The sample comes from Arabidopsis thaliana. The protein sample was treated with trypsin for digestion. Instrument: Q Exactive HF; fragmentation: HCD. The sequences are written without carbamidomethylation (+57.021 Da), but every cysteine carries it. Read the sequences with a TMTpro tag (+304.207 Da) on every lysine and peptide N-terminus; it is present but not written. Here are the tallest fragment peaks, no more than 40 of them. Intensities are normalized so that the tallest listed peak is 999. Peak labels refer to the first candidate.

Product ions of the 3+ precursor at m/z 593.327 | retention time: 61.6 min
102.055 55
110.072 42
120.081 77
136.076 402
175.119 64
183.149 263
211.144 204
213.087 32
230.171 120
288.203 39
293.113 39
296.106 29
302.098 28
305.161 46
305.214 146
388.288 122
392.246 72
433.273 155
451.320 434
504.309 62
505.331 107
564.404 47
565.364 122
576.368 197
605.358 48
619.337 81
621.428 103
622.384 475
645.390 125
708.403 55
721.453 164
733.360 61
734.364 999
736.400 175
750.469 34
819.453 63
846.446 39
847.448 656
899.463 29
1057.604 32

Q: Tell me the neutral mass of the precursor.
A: First m/z − 1.00728, then × 3: 1776.959 Da.

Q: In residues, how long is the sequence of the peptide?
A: 10 residues.

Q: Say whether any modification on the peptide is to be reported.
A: No, there is none to report.

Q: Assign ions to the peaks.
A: y1 +K (451.32); y2 +L (564.40); y3 +G (621.43); y4 +E (750.47); b1 +S (392.25); b2 +I (505.33); b3 +A (576.37); b4 +C (736.40); b5 +Y (899.46); a4 (708.40); Imm-E (102.06); Imm-Y (136.08); whole tag (305.21)

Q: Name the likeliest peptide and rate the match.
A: SIACYEEGLK
Match confidence: 0.99

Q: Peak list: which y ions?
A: y1, y2, y3 and y4.

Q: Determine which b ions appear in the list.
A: b1, b2, b3, b4 and b5.

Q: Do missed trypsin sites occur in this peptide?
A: There are none.

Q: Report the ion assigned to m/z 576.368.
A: That's b3 at m/z 576.368, in other words the first 3 residues (SIA), charge 1+.